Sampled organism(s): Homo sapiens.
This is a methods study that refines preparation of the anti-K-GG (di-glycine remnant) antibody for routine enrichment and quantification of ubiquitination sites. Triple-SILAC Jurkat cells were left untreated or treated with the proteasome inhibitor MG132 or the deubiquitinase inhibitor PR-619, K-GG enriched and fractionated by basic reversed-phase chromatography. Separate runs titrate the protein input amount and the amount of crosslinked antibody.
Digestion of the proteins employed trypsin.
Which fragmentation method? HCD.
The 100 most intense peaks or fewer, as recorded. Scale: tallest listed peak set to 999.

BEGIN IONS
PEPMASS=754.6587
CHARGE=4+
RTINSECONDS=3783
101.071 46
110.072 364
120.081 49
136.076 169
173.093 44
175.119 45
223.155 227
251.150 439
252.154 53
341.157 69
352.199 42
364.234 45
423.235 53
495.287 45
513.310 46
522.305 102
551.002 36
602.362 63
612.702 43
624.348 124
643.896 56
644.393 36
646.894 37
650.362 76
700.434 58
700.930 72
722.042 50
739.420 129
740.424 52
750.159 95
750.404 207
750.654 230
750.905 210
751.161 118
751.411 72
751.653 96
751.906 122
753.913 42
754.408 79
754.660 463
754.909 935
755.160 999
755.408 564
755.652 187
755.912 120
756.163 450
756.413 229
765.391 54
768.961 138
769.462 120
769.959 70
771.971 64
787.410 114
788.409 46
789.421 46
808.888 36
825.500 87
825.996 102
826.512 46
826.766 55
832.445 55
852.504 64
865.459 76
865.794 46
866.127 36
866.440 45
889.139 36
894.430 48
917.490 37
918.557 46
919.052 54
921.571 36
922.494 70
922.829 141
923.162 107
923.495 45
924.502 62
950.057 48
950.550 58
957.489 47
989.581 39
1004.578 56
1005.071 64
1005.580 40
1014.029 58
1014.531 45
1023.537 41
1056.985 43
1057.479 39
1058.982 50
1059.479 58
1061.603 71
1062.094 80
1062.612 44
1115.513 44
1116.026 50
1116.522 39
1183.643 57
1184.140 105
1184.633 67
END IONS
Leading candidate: HLTAVQDENGDSVLHLAIIHLHSQLVR (high, 99%)
PTMs: none | Calculated monoisotopic mass: 3014.6050 Da | Precursor mass error: +0.2 ppm | Share of listed intensity explained: 70% | Protein's organism: Homo sapiens | Precursor neutral mass: 3014.606 Da
Ions assigned: 101.071 -> immonium Q, 110.072 -> immonium H, 173.093 -> internal-TA, 175.119 -> y1, 223.155 -> a2, 251.150 -> b2, 252.154 -> b2 iso1, 352.199 -> b3, 364.234 -> internal-LHL, 423.235 -> b4, 495.287 -> y8 2+, 522.305 -> b5, 602.362 -> y5, 612.702 -> y16 3+, 643.896 -> y11 2+, 644.393 -> y11 2+ iso1, 650.362 -> b6, 700.434 -> y12 2+, 700.930 -> y12 2+ iso1, 722.042 -> b20 3+, 739.420 -> y6, 740.424 -> y6 iso1, 750.159 -> precursor-H2O 4+, 750.404 -> precursor-NH3 4+, 750.654 -> precursor-NH3 4+ iso1, 750.905 -> precursor-NH3 4+ iso2, 751.161 -> precursor-NH3 4+ iso3, 754.660 -> precursor 4+, 754.909 -> precursor 4+ iso1, 755.160 -> precursor 4+ iso2, 755.408 -> precursor 4+ iso3, 765.391 -> b7, 768.961 -> y13 2+, 769.462 -> y13 2+ iso1, 769.959 -> y13 2+ iso2, 789.421 -> y21 3+, 808.888 -> b15 2+, 825.500 -> y14 2+, 825.996 -> y14 2+ iso1, 852.504 -> y7, 866.440 -> a8, 894.430 -> b8, 918.557 -> y16 2+, 919.052 -> y16 2+ iso1, 922.494 -> y25 3+, 922.829 -> y25 3+ iso1, 923.162 -> y25 3+ iso2, 923.495 -> y25 3+ iso3, 957.489 -> b18 2+, 1004.578 -> y18 2+, 1014.029 -> b19 2+, 1014.531 -> b19 2+ iso1, 1061.603 -> y19 2+, 1183.643 -> y21 2+, 1184.140 -> y21 2+ iso1, 1184.633 -> y21 2+ iso2